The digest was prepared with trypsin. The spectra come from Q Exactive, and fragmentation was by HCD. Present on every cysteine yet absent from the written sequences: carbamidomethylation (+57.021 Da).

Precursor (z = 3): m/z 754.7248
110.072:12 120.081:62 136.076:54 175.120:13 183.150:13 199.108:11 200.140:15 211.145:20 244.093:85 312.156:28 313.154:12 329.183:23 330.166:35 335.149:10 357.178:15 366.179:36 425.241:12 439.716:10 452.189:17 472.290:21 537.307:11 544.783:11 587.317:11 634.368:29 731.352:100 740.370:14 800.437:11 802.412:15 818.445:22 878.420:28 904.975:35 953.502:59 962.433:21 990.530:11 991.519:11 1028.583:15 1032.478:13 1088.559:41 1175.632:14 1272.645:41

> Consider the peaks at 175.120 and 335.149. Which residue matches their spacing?
That is a gap of 160.029, so it matches cysteine (C) with carbamidomethylation (residue mass 160.031).

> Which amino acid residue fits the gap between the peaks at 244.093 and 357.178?
The spacing of 113.085 matches leucine or isoleucine (L/I), whose residue mass is 113.084.

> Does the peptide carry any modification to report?
None.

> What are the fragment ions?
175.120 [y1 +R] | 335.149 [y2 +C] | 731.352 [y6] | 366.179 [y6++] | 878.420 [y7 +F] | 439.716 [y7++] | 1088.559 [y9 +PL] | 544.783 [y9++] | 1272.645 [y11 +PS] | 904.975 [y16++] | 953.502 [y17++ +P] | 244.093 [b3 +GDA] | 357.178 [b4 +L] | 990.530 [b10] | 329.183 [a4] | 183.150 [internal LP-CO] | 199.108 [internal PT] | 211.145 [internal LP] | 313.154 [internal QPS] | 537.307 [internal PPTLQ] | 120.081 [immonium F]

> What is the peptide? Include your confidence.
  GDALPPPTLQPSPLFPAVECR, 99%

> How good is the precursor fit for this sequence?
Calc. m/z 754.7244, error +0.5 ppm.